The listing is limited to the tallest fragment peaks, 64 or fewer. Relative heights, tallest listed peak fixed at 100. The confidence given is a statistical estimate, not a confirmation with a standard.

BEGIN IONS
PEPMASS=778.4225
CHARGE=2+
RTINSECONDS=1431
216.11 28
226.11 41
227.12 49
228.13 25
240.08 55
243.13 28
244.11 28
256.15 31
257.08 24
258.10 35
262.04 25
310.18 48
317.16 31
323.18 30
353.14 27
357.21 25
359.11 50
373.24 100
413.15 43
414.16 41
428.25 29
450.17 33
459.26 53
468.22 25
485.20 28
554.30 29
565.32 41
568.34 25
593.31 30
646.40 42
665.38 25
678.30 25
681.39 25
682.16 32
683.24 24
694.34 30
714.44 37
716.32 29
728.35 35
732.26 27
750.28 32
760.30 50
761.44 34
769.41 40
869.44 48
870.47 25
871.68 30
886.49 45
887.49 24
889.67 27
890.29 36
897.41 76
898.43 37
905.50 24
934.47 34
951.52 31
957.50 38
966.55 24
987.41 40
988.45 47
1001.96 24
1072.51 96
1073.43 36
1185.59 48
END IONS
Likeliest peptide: IEKIGEGTYGVVYK
Probability correct: 0.99
Close rivals: n/a
PTMs: none
Bonds covered: 7 of 13
Protein: Cyclin-dependent kinase 1 (CDK1, P06493)
Taxon: Homo sapiens
Neutral mass: 1554.830 Da
Residues whose order the peaks leave open: I1-E2, G5-E6, G7-T8, G10-V12, Y13-K14
Fragment ions: y2 (310.18), y5 (565.32), y6 (728.35), y8 (886.49), y10 (1072.51), y11 (1185.59), y11++ (593.31), b2 (243.13), b3-H2O (353.14), precursor-H2O++ (769.41), y8 iso1 (887.49), y10 iso1 (1073.43)

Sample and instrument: organism=Homo sapiens. The sample: strain: HEK293A; material: cells; genotype: co-transfected NTD-RRP1B and CTD-PP1g split TurboID; treatment: biotin labeling; time: 4 h biotin labeling; extract: streptavidin affinity purification, on-bead digestion. The enzyme used for digestion was trypsin. The instrument in this experiment was LTQ Orbitrap; ions were fragmented by HCD. Low-resolution MS/MS; allow 0.5 m/z on fragment masses.